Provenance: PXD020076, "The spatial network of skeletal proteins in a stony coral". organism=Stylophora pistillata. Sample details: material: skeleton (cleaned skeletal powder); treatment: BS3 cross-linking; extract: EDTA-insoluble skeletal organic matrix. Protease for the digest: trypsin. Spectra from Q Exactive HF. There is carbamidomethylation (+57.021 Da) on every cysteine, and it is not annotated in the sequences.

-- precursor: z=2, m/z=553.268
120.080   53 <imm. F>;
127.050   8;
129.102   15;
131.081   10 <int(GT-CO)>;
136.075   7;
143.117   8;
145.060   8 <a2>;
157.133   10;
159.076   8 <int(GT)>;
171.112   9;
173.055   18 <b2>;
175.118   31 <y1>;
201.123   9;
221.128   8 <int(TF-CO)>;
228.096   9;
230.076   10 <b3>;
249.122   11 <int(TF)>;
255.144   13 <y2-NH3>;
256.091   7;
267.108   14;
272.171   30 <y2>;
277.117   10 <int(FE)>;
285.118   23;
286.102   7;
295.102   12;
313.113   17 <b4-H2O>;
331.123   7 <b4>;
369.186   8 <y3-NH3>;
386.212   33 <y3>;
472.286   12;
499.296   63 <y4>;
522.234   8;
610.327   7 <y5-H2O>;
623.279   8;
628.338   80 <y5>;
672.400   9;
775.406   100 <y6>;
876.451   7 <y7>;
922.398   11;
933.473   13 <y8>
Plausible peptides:
- GDGTFEINPR - 0.99
Modified residues: none
Monoisotopic mass: 1104.5200 Da
Backbone bonds with an ion: 8 of 9
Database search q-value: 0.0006
Source protein: Protocadherin Fat 4 (Fat4, A0A2B4S1B7)
Species: Stylophora pistillata
Observed mass: 1104.521 Da